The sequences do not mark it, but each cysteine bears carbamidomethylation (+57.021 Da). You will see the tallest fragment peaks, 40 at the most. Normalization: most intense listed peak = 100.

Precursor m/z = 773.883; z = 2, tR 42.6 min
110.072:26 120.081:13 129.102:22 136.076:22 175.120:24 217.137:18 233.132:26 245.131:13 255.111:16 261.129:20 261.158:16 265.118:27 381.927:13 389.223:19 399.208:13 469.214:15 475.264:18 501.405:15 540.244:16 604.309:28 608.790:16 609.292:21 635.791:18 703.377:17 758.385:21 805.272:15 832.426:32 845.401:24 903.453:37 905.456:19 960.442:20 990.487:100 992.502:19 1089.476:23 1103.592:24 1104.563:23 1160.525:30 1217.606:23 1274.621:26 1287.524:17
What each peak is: y1 175.120, y4 475.264, y5 604.309, y6 703.377, y7 832.426, y8 903.453, y9 990.487, y11 1217.606, y12 1274.621, b3-18 255.111, b6-17 540.244
Top candidate: GSQGNLSAEVEQATR (prob. 99%)
PTMs: none; Explained intensity: 37%; Backbone bonds with an ion: 9 of 14; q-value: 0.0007; From protein: V-type proton ATPase subunit G 2 (Atp6v1g2, Q9WTT4); Cleavage: one end was not made by the enzyme; Residues whose order the peaks leave open: G1-Q3, N5-L6, Q12-T14

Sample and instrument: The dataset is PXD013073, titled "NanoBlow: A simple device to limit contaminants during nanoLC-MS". This sample is of Mus musculus origin. Conditions of this sample: material: brain tryptic digest; dose: 100 ng peptide injected. Digestion of the proteins employed trypsin. The instrument was Q Exactive, and the fragmentation method was HCD.